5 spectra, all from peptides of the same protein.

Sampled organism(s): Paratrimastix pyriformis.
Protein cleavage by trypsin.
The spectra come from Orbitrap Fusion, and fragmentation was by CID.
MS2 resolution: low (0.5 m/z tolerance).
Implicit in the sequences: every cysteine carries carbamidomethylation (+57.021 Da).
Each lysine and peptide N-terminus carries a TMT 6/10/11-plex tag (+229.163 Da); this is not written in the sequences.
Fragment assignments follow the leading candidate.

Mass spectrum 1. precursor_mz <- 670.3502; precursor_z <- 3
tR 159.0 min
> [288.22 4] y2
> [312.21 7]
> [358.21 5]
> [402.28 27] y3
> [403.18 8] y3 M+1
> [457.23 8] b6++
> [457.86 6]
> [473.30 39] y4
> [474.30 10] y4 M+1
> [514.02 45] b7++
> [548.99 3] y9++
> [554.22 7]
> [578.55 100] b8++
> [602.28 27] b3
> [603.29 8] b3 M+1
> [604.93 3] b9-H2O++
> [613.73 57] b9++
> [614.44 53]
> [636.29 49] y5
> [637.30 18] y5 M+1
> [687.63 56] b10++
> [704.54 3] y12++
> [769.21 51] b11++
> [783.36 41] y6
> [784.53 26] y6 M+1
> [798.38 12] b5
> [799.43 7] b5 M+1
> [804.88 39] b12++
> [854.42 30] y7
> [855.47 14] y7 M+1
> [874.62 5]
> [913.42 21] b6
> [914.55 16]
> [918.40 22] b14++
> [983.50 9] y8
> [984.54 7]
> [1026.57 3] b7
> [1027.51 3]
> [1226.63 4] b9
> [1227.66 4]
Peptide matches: {"DWAPVDLEAFYANLR": 0.99}

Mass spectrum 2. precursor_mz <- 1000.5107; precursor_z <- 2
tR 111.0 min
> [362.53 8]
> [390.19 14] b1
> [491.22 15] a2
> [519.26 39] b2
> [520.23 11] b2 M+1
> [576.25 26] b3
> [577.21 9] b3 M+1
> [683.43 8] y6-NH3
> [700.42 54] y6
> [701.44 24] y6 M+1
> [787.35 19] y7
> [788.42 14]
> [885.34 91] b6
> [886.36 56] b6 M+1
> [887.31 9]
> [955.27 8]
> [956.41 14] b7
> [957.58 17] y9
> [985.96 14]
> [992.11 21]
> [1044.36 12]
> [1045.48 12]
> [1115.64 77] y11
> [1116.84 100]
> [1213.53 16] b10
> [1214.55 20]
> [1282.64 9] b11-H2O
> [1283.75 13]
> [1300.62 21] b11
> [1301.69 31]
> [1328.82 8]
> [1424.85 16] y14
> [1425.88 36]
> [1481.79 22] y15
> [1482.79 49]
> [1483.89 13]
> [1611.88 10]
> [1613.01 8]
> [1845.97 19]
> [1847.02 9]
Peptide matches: {"CEGPPDASGISPPLAFR": 0.99}

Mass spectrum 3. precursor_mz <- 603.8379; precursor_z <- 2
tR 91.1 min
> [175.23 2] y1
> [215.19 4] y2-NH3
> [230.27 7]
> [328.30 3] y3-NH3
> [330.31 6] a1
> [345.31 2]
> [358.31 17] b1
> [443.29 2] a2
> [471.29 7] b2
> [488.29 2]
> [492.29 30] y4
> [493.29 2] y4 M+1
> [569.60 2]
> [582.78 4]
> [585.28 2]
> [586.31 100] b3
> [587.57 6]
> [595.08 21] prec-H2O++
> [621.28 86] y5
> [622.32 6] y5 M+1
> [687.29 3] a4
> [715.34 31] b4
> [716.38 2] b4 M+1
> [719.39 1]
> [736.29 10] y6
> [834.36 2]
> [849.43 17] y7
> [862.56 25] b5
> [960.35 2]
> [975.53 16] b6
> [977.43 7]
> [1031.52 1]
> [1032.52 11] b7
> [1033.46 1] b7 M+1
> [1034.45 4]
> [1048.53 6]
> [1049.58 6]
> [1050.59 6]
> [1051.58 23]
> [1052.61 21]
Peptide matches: {"QIDEFIGR": 0.99}

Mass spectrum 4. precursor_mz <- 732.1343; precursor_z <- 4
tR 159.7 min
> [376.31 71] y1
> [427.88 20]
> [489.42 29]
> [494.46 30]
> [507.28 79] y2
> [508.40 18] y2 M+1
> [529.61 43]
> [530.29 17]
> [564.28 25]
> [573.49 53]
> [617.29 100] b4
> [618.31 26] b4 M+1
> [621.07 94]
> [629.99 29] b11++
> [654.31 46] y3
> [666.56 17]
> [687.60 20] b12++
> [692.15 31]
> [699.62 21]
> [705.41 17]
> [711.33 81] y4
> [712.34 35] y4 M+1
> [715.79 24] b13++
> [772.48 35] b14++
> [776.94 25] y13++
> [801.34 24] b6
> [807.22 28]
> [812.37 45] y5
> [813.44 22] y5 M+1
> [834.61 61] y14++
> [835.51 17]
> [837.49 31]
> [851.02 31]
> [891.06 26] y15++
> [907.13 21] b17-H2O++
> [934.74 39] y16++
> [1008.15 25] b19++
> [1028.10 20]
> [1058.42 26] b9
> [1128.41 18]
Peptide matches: {"GAMQPSADASLDGLESAALVTGFMK": 0.99}

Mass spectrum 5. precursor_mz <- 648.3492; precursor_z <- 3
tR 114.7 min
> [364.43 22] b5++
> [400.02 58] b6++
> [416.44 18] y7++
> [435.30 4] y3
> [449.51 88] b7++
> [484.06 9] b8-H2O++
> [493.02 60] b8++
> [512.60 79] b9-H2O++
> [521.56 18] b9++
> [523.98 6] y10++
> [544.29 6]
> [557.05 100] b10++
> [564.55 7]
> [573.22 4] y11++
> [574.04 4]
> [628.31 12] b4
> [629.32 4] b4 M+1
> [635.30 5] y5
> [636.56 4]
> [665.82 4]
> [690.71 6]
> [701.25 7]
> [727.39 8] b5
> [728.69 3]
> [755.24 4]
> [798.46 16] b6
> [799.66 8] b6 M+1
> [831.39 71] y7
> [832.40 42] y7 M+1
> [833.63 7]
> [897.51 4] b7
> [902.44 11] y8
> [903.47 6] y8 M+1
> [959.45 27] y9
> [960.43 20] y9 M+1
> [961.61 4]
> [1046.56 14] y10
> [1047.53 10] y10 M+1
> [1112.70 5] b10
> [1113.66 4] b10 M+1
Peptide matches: {"APVMVAVSGAPVAEMER": 0.99}

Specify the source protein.
Narbonolide/10-deoxymethynolide synthase PikA1 (PAPYR_8948, A0ABQ8U9J5).